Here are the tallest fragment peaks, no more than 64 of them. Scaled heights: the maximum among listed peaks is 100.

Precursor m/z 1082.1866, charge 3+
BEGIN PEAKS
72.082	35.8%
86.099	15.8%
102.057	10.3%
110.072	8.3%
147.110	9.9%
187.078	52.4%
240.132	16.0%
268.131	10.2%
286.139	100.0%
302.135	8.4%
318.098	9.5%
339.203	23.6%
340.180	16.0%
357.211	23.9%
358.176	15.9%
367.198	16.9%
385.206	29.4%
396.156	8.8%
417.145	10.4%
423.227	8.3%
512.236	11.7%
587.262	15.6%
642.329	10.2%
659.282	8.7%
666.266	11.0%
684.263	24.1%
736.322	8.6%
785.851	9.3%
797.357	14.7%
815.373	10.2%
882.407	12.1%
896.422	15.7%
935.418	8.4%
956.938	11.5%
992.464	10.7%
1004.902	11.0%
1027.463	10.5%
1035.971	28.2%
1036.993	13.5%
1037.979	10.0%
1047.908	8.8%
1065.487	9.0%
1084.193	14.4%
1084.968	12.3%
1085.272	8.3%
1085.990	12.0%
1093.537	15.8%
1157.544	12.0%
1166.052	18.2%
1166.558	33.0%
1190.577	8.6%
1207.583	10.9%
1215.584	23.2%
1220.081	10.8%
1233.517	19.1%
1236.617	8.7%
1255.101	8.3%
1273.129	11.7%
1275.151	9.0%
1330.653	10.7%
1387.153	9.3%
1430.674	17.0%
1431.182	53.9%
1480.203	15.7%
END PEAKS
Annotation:
imm V: 72.082
imm H: 110.072
y1: 147.110
b3-H2O: 268.131
b3: 286.139
a4: 357.211
b4-H2O: 367.198
b4: 385.206
b6: 587.262
b7-H2O: 684.263
y7: 736.322
b8-H2O: 797.357
b8: 815.373
b9-H2O: 896.422
y9: 935.418
y18++: 956.938
y19++: 992.464
y20-NH3++: 1027.463
y20++: 1035.971
y22-NH3++: 1157.544
y22++: 1166.052
y22++ M+1: 1166.558
y23++: 1215.584
b24++: 1255.101
y26++: 1387.153
y27++: 1430.674
y27++ M+1: 1431.182
y28++: 1480.203
Match: EGVVSDDIVFLSAIEEADHVIAQASAAMNDK
Est. probability: 0.90
Other candidates: none
PTMs: none; Elemental formula: C139H222N36O51S; Error: -7.0 ppm; Protein match: DNA-directed RNA polymerase subunit beta (rpoB, Q88QP2); Protein positions: 601-631; Organism: Pseudomonas putida; Precursor neutral mass: 3243.538 Da; Residues whose order the peaks leave open: E1-V3, D7-I8, F10-L11, I14-A22, Q23-A24, S25-D30

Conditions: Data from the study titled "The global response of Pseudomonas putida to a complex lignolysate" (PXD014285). Species of origin: Pseudomonas putida KT2440. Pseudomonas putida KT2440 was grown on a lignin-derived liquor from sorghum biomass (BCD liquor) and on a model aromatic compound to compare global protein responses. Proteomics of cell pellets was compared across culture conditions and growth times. The sample: strain: KT2440; material: cell pellet; time: 10 hours. Enzymatic digestion was performed using trypsin. Which instrument? 6550 iFunnel Q-TOF LC/MS.